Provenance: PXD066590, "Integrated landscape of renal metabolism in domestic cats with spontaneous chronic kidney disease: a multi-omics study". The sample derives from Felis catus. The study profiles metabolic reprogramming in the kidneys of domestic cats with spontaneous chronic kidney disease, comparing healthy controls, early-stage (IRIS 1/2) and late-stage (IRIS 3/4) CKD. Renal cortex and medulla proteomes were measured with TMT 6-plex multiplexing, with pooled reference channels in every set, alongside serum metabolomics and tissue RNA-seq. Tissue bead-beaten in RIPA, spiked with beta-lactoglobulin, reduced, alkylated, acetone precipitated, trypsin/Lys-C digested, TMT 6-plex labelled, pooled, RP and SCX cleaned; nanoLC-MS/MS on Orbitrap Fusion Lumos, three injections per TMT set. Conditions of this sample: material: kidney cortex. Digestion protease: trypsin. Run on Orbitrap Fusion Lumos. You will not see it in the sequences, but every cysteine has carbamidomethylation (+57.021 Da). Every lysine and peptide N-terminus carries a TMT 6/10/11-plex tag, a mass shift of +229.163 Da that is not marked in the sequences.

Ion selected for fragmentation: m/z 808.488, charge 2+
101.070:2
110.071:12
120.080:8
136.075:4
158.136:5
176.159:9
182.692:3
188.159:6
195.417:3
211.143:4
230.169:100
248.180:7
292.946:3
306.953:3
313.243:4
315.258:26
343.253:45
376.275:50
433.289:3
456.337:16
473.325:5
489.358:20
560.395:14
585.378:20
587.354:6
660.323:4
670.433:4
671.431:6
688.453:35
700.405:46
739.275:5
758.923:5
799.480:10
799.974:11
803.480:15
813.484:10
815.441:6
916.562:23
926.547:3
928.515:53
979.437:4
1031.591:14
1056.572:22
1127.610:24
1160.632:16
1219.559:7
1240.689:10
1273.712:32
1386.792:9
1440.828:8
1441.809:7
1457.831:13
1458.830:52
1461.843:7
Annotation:
mz,ion
101.070,imm(Q)
230.169,whole tag
315.258,a1
343.253,b1
376.275,y1
456.337,b2
489.358,y2
560.395,y3
585.378,b3
671.431,y4-17
688.453,y4
700.405,b4
799.480,parent-18^2
799.974,parent-17^2
803.480,y5
813.484,b5
916.562,y6
928.515,b6
1031.591,y7
1056.572,b7
1127.610,b8
1160.632,y8
1240.689,b9
1273.712,y9
Best hit: ILEDLDQALK 99%
PTMs: only the fixed ones | Monoisotopic mass: 1614.9598 Da | Explained intensity: 74% | Bonds covered: 9 of 9 | From protein: Cystathionine gamma-lyase (CTH, A0ABI7Y2U1) | Residues: 386-395 | Order taken from the database: none